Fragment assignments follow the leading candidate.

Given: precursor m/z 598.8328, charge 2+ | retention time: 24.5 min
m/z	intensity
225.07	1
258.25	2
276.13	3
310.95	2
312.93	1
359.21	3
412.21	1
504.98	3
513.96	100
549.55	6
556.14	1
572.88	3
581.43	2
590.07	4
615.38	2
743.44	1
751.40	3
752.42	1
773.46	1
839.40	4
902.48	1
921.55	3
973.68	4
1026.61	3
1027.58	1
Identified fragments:
m/z 276.13: y2 +EK
m/z 615.38: y5 +PIE
m/z 1026.61: y9
m/z 513.96: y9++
m/z 549.55: y10++ +A
m/z 921.55: b9
m/z 258.25: y2-H2O
m/z 504.98: y9-H2O++
m/z 590.07: parent-H2O++
m/z 1027.58: y9 iso1
Leading candidate: VAPGEKPIEEK
Posterior probability: 0.99
PTMs: none; Monoisotopic mass: 1195.6449 Da; Error: +5.2 ppm; Matched intensity: 80%; Backbone bonds with an ion: 4 of 10; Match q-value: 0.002; From protein: Outer membrane protein assembly factor BamC (BAE27_00715, A0A1E7YVW8); Residues: 92-102; Precursor neutral mass: 1195.651 Da; Order taken from the database: P3-K6, P7-E9, E10-K11

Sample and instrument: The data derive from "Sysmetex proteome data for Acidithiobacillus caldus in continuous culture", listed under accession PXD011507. The sample was sourced from Acidithiobacillus caldus. The sample: strain: DSM 8584; genome: GCF_000175575.2; setting: axenic continuous culture, 38 °C; medium: Mackintosh basal salt medium with 5 mM potassium tetrathionate, pH 2.0. The proteins had been digested by trypsin. These are CID spectra acquired on LTQ Orbitrap Elite. Fragment masses are of low resolution, good to about 0.5 m/z.